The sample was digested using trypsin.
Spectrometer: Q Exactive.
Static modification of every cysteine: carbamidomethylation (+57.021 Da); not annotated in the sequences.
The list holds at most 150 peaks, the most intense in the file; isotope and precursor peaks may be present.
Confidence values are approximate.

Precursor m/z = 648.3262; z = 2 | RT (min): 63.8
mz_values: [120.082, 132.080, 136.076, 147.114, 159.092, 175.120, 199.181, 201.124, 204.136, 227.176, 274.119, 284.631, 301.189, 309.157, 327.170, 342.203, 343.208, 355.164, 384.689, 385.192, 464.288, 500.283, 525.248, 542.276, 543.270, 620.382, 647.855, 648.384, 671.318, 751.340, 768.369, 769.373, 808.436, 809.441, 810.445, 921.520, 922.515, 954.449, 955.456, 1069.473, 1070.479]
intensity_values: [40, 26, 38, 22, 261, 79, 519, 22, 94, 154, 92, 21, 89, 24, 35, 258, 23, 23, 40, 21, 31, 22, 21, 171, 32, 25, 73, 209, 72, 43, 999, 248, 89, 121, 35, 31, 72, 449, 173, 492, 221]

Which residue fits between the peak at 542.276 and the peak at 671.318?
Spacing 129.042 -> glutamate (E), residue mass 129.043.

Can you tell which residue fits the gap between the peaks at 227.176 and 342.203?
The gap amounts to 115.027; the matching residue is aspartate (D) at residue mass 115.027.

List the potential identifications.
LIDWPEGFYR
Confidence: 99%
Alternative assignments: n/a

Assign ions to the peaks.
ion	m/z
F immonium	120.082
Y immonium	136.076
W immonium	159.092
y1	175.120
a2	199.181
b2	227.176
b3	342.203
b3 isotope	343.208
y6++	384.689
y6++ isotope	385.192
y4-NH3	525.248
y4	542.276
y5	671.318
y6-NH3	751.340
y6	768.369
y6 isotope	769.373
y7	954.449
y7 isotope	955.456
y8	1069.473
y8 isotope	1070.479
Likely co-fragmented peptide: EGSVLGMGVFIGK, 2+, precursor 647.35. Ions: y1 147.114, y2 204.136, y4 464.288, y6 620.382, y8 808.436, y9 921.520